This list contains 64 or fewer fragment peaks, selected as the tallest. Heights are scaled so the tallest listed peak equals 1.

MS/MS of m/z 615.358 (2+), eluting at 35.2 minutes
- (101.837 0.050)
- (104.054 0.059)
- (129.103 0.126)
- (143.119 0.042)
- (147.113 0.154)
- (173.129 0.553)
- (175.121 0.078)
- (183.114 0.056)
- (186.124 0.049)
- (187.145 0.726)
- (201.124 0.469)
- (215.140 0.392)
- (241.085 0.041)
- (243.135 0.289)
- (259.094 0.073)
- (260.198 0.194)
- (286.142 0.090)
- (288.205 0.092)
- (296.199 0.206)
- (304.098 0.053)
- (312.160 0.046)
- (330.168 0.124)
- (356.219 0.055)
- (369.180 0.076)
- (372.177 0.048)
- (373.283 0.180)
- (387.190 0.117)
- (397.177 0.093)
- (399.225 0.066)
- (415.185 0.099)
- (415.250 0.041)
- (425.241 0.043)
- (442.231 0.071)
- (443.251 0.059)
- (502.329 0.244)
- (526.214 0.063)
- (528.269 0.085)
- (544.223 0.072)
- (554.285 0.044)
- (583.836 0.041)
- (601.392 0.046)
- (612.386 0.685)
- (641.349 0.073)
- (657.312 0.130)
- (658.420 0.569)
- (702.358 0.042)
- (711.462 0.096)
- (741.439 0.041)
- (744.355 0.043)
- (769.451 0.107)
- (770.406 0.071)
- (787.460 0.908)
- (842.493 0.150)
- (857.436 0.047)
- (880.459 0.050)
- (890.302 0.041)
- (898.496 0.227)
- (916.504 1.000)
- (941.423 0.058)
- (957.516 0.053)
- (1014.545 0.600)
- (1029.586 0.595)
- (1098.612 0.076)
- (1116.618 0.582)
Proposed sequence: LSLEEGVEILK
Chance of being right: 99%
Also possible: none
PTMs: none
Calculated monoisotopic mass: 1228.6915 Da
Explained intensity: 63%
Bonds covered: 10 of 10
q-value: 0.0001
Source protein: Cyclic dehypoxanthine futalosine synthase (mqnC, A0A1M6J5X2)
Location: 13-23
Neutral mass: 1228.701 Da
Stretches of unproven order: none
Labelled peaks: y1 147.11; y2 260.20; y3 373.28; y4 502.33; y5 601.39; y6 658.42; y7 787.46; y8 916.50; y9 1029.59; y10 1116.62; b2 201.12; b4 443.25; b8 857.44; y1-H2O 129.10; y7-H2O 769.45; y8-H2O 898.50; y10-H2O 1098.61; b2-H2O 183.11; b3-H2O 296.20; b4-H2O 425.24; b5-H2O 554.29; a2 173.13; internal EE-H2O 241.09; internal LE 243.14; internal EE 259.09; internal EGV 286.14; internal SLE 330.17; internal EIL 356.22; internal LEE 372.18; internal GVEI 399.23; internal EEGV 415.19
Likely also present: TLGDMVPILNR/2 at m/z 614.84, with y1 175.12; b2 215.14; b4 387.19; y5 612.39; y7 842.49; y9 1014.55

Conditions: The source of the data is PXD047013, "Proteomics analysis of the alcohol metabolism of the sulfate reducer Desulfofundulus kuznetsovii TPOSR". The sample was obtained from Desulfofundulus sp. TPOSR. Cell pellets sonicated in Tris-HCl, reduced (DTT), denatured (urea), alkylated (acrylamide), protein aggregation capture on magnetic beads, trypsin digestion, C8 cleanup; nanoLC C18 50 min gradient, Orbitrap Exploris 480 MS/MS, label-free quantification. Conditions of this sample: strain: TPOSR (DSM 110707); genome: GCF_011393055.1; material: cells; treatment: lactate (20 mM) as electron donor; time: mid-exponential phase. Proteolysis was carried out with trypsin. Tandem mass spectra were obtained on Orbitrap Exploris 480 by means of HCD fragmentation.